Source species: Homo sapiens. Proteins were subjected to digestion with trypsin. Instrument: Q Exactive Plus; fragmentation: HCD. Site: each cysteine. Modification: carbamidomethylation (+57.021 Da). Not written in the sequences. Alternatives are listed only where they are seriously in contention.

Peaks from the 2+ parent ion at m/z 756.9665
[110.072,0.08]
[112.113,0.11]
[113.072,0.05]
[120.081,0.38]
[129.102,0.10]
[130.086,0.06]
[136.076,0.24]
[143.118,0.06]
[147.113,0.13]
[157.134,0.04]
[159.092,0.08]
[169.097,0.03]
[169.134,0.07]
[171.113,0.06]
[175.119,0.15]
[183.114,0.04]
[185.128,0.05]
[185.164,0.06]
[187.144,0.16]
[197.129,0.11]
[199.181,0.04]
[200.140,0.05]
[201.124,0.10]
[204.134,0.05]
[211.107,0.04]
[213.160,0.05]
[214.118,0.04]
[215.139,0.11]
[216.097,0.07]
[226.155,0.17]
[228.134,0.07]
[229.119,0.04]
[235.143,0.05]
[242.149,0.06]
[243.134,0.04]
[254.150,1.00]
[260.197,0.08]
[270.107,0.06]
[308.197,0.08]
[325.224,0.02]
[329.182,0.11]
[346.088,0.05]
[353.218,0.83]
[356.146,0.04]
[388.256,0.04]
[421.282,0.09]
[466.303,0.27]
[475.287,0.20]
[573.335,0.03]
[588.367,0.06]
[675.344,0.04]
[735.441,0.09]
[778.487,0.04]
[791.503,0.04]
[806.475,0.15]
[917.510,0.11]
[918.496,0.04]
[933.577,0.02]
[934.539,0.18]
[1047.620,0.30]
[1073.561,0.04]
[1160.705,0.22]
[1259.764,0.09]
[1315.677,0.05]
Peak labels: y1 (147.113) | y2 (260.197) | y3 (388.256) | y4 (475.287) | y5 (588.367) | y6 (735.441) | y7 (806.475) | y8 (934.539) | y9 (1047.620) | y10 (1160.705) | y11 (1259.764) | b2 (254.150) | b3 (353.218) | b4 (466.303) | b7 (778.487) | y1-H2O (129.102) | y1-NH3 (130.086) | y8-NH3 (917.510) | a1 (112.113) | a2 (226.155) | a3 (325.224) | int IS-H2O (183.114) | int VL-CO (185.164) | int IS (201.124) | int VL (213.160) | int NV (214.118) | int SQ (216.097) | int LQ (242.149) | int ISQ (329.182) | imm. F (120.081)
Match: [Delta:H(2)C(2)]-INVLLQAFISQLK
Posterior probability: 85%
Other candidates: another sequence or form (confidence 15%)
Mass error: +7.2 ppm
From protein: U5 small nuclear ribonucleoprotein 200 kDa helicase (SNRNP200, O75643)
Taxon: Homo sapiens